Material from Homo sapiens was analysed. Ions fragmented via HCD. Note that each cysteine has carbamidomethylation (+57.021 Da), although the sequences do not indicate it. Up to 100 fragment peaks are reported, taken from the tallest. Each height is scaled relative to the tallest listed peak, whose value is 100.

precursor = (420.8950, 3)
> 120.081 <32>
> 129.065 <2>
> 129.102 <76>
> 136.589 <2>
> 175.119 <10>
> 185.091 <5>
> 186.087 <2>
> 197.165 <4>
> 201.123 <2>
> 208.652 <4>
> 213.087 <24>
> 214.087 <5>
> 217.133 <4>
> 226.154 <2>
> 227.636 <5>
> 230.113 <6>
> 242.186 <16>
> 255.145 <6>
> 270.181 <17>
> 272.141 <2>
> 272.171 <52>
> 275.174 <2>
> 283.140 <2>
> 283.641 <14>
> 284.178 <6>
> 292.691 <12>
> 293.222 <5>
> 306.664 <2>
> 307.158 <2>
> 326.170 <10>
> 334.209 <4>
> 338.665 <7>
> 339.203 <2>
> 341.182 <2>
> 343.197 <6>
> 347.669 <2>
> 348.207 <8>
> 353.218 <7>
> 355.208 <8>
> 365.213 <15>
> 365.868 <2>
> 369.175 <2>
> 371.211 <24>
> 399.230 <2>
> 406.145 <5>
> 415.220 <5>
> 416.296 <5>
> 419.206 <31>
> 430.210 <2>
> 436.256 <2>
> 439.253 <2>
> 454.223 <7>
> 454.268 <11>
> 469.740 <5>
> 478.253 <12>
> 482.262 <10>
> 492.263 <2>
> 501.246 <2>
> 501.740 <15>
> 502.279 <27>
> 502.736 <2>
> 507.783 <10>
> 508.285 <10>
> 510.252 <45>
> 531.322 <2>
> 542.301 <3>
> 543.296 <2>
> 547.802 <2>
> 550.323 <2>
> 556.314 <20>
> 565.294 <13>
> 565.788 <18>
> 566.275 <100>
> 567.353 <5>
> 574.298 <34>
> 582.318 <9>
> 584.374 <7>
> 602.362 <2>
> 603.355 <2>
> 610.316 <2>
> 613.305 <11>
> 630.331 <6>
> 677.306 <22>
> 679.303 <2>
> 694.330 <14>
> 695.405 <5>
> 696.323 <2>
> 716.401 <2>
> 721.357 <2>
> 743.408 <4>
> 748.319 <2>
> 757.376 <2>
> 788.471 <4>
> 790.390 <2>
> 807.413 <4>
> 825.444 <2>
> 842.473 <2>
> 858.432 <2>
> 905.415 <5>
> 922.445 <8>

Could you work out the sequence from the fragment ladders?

Precursor: m/z 420.8950; charge: 3+; neutral mass: 1259.663 Da.

y series, read from the C-terminus, beginning at water plus a proton (19.018):
y1 175.119: +156.101 = R
y2 272.171: +97.052 = P
y3 419.206: +147.035 = M(+15.99)
y4 566.275: +147.069 = F
y5 694.330: +128.055 = Q
y6 807.413: +113.083 = L/I
y7 922.445: +115.032 = D
The whole peptide (MH+) lies 338.23 above the last y ion, matching a stretch that the mass alone does not identify

b series, N-terminal end first, starting from the mass of a proton (1.007):
b2 242.186: +241.179 = a gap that fits K + L/I (order open)
b4 454.268: +212.082 = a gap that fits D + P (order open)
b5 567.353: +113.085 = L/I
b6 695.405: +128.052 = Q
b7 842.473: +147.068 = F
From the final b ion to the full peptide (MH+, water subtracted): 400.19 = a stretch that the mass alone does not identify

b 242.186 plus y 922.445 differs from the neutral mass plus two protons by 97.05 = P

Together the steps give [241.179]PDLQFM[+15.9949]PR, with each open stretch written as its mass. Any L could be I.

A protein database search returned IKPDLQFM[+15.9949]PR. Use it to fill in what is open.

- IK: calculated 241.179, observed 241.179
Total: 1259.670 Da calculated, 1259.663 Da from the precursor.

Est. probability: 0.99
Fragment matches:
175.119  y1
272.171  y2
136.589  y2^2+
419.206  y3
566.275  y4
283.641  y4^2+
694.330  y5
347.669  y5^2+
807.413  y6
922.445  y7
510.252  y8^2+
574.298  y9^2+
242.186  b2
454.268  b4
227.636  b4^2+
567.353  b5
284.178  b5^2+
695.405  b6
348.207  b6^2+
842.473  b7
255.145  y2-NH3
355.208  y3-CH4SO
502.279  y4-CH4SO
630.331  y5-CH4SO
677.306  y5-NH3
790.390  y6-NH3
905.415  y7-NH3
478.253  y8-CH4SO^2+
501.246  y8-H2O^2+
501.740  y8-NH3^2+
542.301  y9-CH4SO^2+
565.294  y9-H2O^2+
565.788  y9-NH3^2+
436.256  b4-H2O
550.323  b5-NH3
275.174  b5-H2O^2+
339.203  b6-H2O^2+
825.444  b7-NH3
415.220  precursor-NH3^3+
185.091  internal PD-CO
213.087  internal PD
226.154  internal KP
326.170  internal PDL
341.182  internal KPD
120.081  immonium F